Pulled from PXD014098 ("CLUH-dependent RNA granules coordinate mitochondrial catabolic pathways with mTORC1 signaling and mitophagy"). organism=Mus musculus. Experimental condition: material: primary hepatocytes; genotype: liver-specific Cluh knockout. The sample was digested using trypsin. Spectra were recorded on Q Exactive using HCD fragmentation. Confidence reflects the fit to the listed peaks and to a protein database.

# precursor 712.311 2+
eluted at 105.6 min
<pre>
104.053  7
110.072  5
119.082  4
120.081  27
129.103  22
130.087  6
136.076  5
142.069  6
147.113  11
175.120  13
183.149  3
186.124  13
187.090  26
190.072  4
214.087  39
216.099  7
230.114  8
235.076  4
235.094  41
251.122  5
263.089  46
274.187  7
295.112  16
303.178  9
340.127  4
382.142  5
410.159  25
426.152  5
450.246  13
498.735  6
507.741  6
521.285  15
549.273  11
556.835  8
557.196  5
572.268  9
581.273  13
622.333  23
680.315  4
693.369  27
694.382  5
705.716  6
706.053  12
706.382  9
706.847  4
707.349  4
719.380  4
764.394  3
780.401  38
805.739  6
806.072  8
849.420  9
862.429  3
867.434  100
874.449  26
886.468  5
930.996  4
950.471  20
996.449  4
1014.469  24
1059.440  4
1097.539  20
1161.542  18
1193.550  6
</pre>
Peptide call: MMFM[Oxidation]SSATAFQR, probability 0.99
Chemical formula: C60H94N16O18S3
Calculated mass: 1422.6094 Da
Bond coverage: 10 of 11
Measured neutral mass: 1422.607 Da
Order not fixed by the main ion series: none
Ion assignments: 867.434: y8, 263.089: b2, 235.094: a2, 780.401: y7, 693.369: y6, 120.081: Imm-F, 410.159: b3, 1014.469: y9, 622.333: y5, 950.471: y9-64, 1097.539: y10-64, 1161.542: y10, 295.112: int. FM[Oxidation], 521.285: y4, 581.273: y10^2, 175.120: y1, 450.246: y3, 549.273: y10-64^2, 303.178: y2, 849.420: y8-18, 572.268: y10-18^2, 104.053: Imm-M, 507.741: y9^2, 498.735: y9-18^2, 557.196: b4, 382.142: int. FM[Oxidation]S, 426.152: int. MFM[Oxidation], 680.315: precursor-64^2, 235.076: int. M[Oxidation]S